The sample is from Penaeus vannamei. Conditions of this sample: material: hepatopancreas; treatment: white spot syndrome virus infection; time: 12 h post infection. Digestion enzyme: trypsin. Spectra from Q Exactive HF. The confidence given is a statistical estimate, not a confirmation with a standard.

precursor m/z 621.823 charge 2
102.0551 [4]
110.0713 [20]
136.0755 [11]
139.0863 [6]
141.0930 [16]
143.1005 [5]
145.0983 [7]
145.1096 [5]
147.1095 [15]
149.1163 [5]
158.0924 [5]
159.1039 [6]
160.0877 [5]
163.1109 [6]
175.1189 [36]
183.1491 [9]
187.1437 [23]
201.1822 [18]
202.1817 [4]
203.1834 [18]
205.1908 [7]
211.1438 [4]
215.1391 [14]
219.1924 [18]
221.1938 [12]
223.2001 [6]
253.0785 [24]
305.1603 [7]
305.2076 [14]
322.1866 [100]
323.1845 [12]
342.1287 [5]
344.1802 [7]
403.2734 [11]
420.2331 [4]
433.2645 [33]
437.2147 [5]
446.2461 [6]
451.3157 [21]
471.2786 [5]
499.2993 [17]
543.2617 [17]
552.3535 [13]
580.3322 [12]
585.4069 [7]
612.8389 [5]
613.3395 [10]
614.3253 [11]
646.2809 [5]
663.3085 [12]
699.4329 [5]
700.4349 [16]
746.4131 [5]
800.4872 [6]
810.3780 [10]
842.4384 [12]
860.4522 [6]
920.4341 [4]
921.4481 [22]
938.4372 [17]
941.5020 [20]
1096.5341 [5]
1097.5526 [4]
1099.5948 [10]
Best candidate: [+304.2054]-QFPEDFR
Probability: 0.95
Modifications: an iTRAQ 8-plex tag on the N-terminus | Formula: C50[13C]7H83N14[15N]O16 | Monoisotopic mass: 1241.6347 Da | Matched intensity: 32% | Cleavages seen: 5 of 6 | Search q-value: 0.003 | Observed mass: 1241.631 Da | Residues the ladder does not order: P3-E4
Explained peaks:
102.0551: imm(E)
158.0924: y1-NH3
175.1189: y1
305.1603: y2-NH3
322.1866: y2
342.1287: internal-PED
433.2645: b1
437.2147: y3
580.3322: b2
646.2809: y5-NH3
663.3085: y5
810.3780: y6
921.4481: b5